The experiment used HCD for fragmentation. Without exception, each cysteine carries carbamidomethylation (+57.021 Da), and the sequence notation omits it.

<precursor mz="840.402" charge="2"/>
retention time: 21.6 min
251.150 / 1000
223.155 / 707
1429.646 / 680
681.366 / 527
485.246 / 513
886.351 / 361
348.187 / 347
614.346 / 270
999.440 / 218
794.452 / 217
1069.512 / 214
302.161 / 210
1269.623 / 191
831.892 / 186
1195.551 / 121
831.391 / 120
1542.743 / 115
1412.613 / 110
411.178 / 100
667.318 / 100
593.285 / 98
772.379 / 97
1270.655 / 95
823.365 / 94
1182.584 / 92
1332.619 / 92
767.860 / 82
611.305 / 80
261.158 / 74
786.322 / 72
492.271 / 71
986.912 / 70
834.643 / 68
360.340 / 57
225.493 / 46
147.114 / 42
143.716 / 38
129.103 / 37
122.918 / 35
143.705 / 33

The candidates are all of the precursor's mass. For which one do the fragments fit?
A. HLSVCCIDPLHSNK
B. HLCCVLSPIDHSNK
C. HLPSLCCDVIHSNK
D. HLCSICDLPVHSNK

Answer: D (HLCSICDLPVHSNK). The matched b and y ions number 9 for A, 11 for B, 9 for C and 18 for D.

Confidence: very high, 99%
Peak annotations:
| m/z | ion |
|---|---|
| 251.150 | b2 |
| 223.155 | a2 |
| 1429.646 | y12 |
| 681.366 | y6 |
| 485.246 | y4 |
| 886.351 | b7 |
| 348.187 | y3 |
| 999.440 | b8 |
| 794.452 | y7 |
| 1069.512 | y9 |
| 1269.623 | y11 |
| 831.892 | precursor-NH3²⁺ |
| 1195.551 | b10 |
| 831.391 | precursor-H2O²⁺ |
| 1542.743 | y13 |
| 1412.613 | y12-NH3 |
| 411.178 | b3 |
| 593.285 | b5-H2O |
| 1182.584 | y10 |
| 1332.619 | b11 |
| 611.305 | b5 |
| 261.158 | y2 |
| 147.114 | y1 |
| 129.103 | y1-H2O |